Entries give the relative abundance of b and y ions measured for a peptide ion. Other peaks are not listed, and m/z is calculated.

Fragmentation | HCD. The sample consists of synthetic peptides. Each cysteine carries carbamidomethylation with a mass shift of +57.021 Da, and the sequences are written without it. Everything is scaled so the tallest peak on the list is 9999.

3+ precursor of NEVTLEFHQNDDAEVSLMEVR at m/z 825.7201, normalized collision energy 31
- 175.12: 9999 (y1)
- 202.12: 1559 (y3^2+)
- 244.09: 9189 (b2)
- 274.19: 3293 (y2)
- 343.16: 6567 (b3)
- 403.23: 1809 (y3)
- 444.21: 1413 (b4)
- 557.29: 1715 (b5)
- 647.35: 697 (y5)
- 721.81: 574 (b12^2+)
- 734.39: 7714 (y6)
- 753.35: 285 (y13^2+)
- 821.88: 1592 (y14^2+)
- 833.40: 171 (b7)
- 833.45: 1905 (y7)
- 871.39: 807 (b15^2+)
- 895.41: 768 (y15^2+)
- 959.93: 424 (y16^2+)
- 962.50: 730 (y8)
- 1016.48: 1944 (y17^2+)
- 1033.53: 5805 (y9)
- 1067.00: 1908 (y18^2+)
- 1116.53: 6000 (y19^2+)
- 1148.56: 1348 (y10)
- 1212.56: 558 (b10)
- 1327.59: 408 (b11)
- 1377.63: 1858 (y12)
- 1442.62: 660 (b12)
- 1505.69: 562 (y13)
- 1642.70: 505 (b14)
- 1642.75: 969 (y14)

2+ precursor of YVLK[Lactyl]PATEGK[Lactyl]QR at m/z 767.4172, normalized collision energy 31
- 175.12: 339 (y1)
- 263.14: 2820 (b2)
- 303.18: 45 (y2)
- 376.22: 809 (b3)
- 423.24: 115 (b7^2+)
- 431.22: 65 (y7^2+)
- 479.75: 847 (y8^2+)
- 560.32: 550 (y4)
- 576.34: 415 (b4)
- 579.81: 800 (y9^2+)
- 616.33: 51 (b10^2+)
- 636.35: 23 (y10^2+)
- 680.36: 23 (b11^2+)
- 689.36: 265 (y5)
- 790.41: 493 (y6)
- 861.44: 431 (y7)
- 958.50: 9999 (y8)
- 974.52: 27 (b8)
- 1031.54: 7 (b9)
- 1158.61: 893 (y9)
- 1271.70: 591 (y10)
- 1370.76: 22 (y11)

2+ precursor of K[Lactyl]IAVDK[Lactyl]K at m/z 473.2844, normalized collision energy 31
- 147.11: 3947 (y1)
- 314.21: 5688 (b2)
- 347.23: 4350 (y2)
- 385.24: 2763 (b3)
- 400.23: 142 (b6^2+)
- 462.26: 1238 (y3)
- 484.31: 653 (b4)
- 561.32: 1181 (y4)
- 599.34: 361 (b5)
- 632.36: 9999 (y5)

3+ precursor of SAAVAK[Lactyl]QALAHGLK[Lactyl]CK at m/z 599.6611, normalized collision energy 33
- 147.11: 1925 (y1)
- 159.08: 8695 (b2)
- 230.11: 9999 (b3)
- 329.18: 2844 (b4)
- 400.22: 2619 (b5)
- 499.78: 1470 (y8^2+)
- 600.34: 763 (b6)
- 620.34: 233 (y4)
- 677.37: 408 (y5)
- 799.43: 4001 (b8)
- 819.95: 354 (y14^2+)